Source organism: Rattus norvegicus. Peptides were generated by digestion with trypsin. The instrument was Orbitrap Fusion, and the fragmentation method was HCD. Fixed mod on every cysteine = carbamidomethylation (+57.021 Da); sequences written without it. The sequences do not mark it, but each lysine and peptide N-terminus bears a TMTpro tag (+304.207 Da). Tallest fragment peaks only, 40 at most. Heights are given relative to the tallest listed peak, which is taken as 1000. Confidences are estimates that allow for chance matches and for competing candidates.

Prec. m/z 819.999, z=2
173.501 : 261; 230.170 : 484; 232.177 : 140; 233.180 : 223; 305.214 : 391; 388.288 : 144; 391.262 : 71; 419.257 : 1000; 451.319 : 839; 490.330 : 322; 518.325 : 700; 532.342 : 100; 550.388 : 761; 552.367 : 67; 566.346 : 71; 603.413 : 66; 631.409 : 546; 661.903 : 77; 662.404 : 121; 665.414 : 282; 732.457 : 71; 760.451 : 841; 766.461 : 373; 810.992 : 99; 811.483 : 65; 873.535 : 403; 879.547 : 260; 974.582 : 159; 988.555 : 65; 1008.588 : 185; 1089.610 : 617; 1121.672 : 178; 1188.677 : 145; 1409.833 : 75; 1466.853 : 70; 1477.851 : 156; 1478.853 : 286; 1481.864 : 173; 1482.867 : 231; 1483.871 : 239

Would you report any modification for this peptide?
The answer is no.

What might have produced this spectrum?
NVLELTDVK, probability 99%

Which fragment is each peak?
305.214 cleaved tag, 391.262 a1, 419.257 b1, 451.319 y1, 490.330 a2, 518.325 b2, 550.388 y2, 603.413 a3, 631.409 b3, 665.414 y3, 732.457 a4, 760.451 b4, 766.461 y4, 810.992 parent-H2O^2, 811.483 parent-NH3^2, 873.535 b5, 879.547 y5, 974.582 b6, 1008.588 y6, 1089.610 b7, 1121.672 y7, 1188.677 b8

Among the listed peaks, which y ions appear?
y1, y2, y3, y4, y5, y6 and y7.

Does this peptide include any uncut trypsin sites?
Missed cleavages: none.

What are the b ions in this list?
b1, b2, b3, b4, b5, b6, b7 and b8.